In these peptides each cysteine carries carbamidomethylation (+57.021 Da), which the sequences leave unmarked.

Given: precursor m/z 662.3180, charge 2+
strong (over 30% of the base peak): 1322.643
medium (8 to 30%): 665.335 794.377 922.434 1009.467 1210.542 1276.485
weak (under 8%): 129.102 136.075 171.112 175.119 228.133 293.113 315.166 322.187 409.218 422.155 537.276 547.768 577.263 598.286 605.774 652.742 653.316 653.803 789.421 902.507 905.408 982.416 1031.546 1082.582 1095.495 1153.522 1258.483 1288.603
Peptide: LGGSSQEQQSFR
Match probability: 0.99
PTMs: none | Formula: C54H86N18O21 | Monoisotopic mass: 1322.6215 Da | Mass error: -0.0 ppm | Explained intensity: 42% | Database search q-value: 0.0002 | Order not shown by the fragments: none
Ions assigned:
mz,ion
171.112,b2+
175.119,y1+
228.133,b3+
315.166,b4+
322.187,y2+
409.218,y3+
537.276,y4+
577.263,y10++
605.774,y11++
653.316,prec-H2O++
653.803,prec-NH3++
665.335,y5+
794.377,y6+
905.408,y7-NH3+
922.434,y7+
1009.467,y8+
1153.522,y10+
1210.542,y11+

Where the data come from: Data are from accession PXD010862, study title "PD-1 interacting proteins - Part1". The sample was prepared from Mus musculus. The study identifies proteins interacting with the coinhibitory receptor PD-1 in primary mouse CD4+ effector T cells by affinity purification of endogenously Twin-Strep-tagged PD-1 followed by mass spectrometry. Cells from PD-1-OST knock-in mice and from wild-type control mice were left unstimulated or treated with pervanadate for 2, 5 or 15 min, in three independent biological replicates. Cleaved with trypsin. Data acquired on Orbitrap Fusion Lumos. Charge deconvolution was applied to those fragments whose charge was readable.